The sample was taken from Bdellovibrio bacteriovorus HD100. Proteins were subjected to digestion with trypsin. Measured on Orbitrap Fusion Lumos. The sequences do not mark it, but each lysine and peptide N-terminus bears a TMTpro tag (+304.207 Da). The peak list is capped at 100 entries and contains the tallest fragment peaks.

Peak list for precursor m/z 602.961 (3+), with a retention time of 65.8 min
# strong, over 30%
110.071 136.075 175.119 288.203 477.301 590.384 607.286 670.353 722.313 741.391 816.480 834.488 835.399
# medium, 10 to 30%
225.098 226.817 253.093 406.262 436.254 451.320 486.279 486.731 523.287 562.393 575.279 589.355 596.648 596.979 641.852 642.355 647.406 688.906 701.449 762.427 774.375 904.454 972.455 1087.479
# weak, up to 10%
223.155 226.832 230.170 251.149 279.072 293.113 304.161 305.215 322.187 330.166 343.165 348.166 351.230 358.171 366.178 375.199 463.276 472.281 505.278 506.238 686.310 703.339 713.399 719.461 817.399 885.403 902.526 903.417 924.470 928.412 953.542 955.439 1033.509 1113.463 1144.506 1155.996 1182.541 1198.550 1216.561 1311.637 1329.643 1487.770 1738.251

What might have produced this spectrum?
  MSFAYEAQGDDLR	high

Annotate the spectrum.
136.075	Y immonium
175.119	y1
288.203	y2
305.215	cleaved tag
343.165	y6-H2O++
436.254	b1
505.278	b2-H2O
523.287	b2
575.279	y5
642.355	a3
670.353	b3
686.310	y12++
703.339	y6
713.399	a4
741.391	b4
774.375	y7
885.403	y8-H2O
903.417	y8
904.454	b5

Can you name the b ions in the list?
b1, b2, b3, b4 and b5.

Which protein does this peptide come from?
Uncharacterized protein (Bd3761, Q6MH04), residues 116 to 128.